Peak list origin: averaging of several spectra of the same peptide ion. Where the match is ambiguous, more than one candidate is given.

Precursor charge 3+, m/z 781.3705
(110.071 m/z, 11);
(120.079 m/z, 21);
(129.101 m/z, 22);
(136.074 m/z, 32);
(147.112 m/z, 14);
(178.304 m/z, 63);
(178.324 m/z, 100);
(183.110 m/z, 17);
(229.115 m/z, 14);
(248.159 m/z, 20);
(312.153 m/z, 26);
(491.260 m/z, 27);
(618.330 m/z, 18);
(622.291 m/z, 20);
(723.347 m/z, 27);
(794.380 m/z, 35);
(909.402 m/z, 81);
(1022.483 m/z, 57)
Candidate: LSELGN(+0.98)QYSNNVLDATMGWTK (confidence 0.30); or LSELGNQYSN(+0.98)NVLDATMGWTK (confidence 0.30); or LSELGNQYSNN(+0.98)VLDATMGWTK (confidence 0.25)
From protein: Oligopeptidase A (prlC, P27298)
Location: 159-179
Species: Escherichia coli
Assignments (first sequence): y1-H2O+ 129.101, immonium Y 136.074, y1+ 147.112, b2-H2O+ 183.110, LD internal 229.115, y2+ 248.159, b3-H2O+ 312.153, y4+ 491.260, y5+ 622.291, y6+ 723.347, y7+ 794.380, y8+ 909.402, y9+ 1022.483

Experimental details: The sample analysed here came from Escherichia coli. The experiment used HCD for fragmentation.